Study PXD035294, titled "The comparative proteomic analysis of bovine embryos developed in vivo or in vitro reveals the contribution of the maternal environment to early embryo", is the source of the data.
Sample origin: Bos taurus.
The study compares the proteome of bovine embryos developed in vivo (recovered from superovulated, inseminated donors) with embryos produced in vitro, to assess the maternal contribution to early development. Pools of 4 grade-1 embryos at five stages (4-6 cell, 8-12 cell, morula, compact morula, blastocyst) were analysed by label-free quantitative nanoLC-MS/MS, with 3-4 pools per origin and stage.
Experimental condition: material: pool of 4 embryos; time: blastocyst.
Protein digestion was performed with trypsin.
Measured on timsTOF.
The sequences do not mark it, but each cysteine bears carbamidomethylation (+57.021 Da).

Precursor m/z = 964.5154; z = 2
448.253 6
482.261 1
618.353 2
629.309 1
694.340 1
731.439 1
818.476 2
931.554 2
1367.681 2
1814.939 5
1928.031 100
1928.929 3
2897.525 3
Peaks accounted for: 448.253 = y4, 618.353 = y6, 731.439 = y7, 818.476 = y8, 931.554 = y9, 1814.939 = y18, 482.261 = b5, 1367.681 = b14, 694.340 = b7-H2O, 1928.031 = precursor
First choice: LPGDVTEGEVISLGLPFGK
Probability: 90%
Molecular formula: C88H142N20O28
Mass error: -7.3 ppm
Intensity explained: 95%
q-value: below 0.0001
Protein: Polypyrimidine tract-binding protein 1 (PTBP1, Q8WN55)
Location: 66-84
Protein's organism: Bos taurus